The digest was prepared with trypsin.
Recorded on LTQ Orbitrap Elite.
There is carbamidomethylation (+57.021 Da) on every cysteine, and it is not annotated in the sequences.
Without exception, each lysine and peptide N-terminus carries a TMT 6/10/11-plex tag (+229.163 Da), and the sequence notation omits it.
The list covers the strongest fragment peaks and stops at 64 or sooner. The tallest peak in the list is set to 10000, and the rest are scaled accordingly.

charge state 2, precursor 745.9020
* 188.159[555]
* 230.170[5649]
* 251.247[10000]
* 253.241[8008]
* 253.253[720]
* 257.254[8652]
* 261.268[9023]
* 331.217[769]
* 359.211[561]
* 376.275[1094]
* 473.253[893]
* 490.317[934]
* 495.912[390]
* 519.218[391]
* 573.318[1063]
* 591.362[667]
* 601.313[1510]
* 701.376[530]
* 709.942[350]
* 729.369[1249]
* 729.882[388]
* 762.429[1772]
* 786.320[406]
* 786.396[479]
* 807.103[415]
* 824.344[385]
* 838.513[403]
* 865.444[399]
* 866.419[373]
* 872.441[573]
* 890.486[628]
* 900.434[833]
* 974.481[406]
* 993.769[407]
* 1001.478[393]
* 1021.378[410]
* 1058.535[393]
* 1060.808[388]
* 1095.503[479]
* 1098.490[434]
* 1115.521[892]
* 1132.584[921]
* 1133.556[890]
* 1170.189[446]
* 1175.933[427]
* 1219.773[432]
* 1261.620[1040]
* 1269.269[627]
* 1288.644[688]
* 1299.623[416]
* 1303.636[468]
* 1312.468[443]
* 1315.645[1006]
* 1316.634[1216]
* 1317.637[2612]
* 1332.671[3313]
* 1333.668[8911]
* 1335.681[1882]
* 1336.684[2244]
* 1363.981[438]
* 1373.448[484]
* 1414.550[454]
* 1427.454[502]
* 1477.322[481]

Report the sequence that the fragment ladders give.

Precursor record: m/z 745.9020 | charge 2+ | neutral mass 1489.789 Da.

Reading from the C-terminal end, the y series starts at water plus a proton (19.018):
y1 376.275: +357.257 = K(+229.16)
y2 490.317: +114.042 = N
y3 591.362: +101.045 = T
y5 762.429: +171.067 = a gap consistent with G + N
y6 890.486: +128.057 = Q
y? 1132.584: +242.098 = a gap consistent with N + Q
Intact peptide (MH+) less the final y ion: 358.21 = E with the terminal +229.16

b ions in order from the N-terminus, measured from a proton (1.007):
b1 359.211: +358.204 = E with the terminal +229.16
b? 473.253: +114.042 = perhaps N, or G + G
b? 601.313: +128.060 = Q
b? 729.369: +128.056 = Q
b? 786.396: +57.027 = G
b? 900.434: +114.038 = N
b? 1001.478: +101.044 = T
b? 1115.521: +114.043 = N
Spacing between the final b ion and MH+ minus water: 357.27 = K(+229.16)

These steps get as far as E[114.042 Da]QQGNTNK, leaving the gaps open.

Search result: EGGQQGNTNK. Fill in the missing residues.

GG accounts for the 114.042 gap (calc. 114.043).
The whole peptide comes to 1489.789 Da, against 1489.789 measured.

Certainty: 0.99
Fragment matches:
y1	376.275
y2	490.317
y3	591.362
y5	762.429
y6	890.486
y9	1132.584
b1	359.211
b3	473.253
b4	601.313
b5	729.369
b6	786.396
b7	900.434
b8	1001.478
b9	1115.521
y8-17	1058.535
b9-17	1098.490
a1	331.217
a4	573.318
a5	701.376
a7	872.441
intact tag	230.170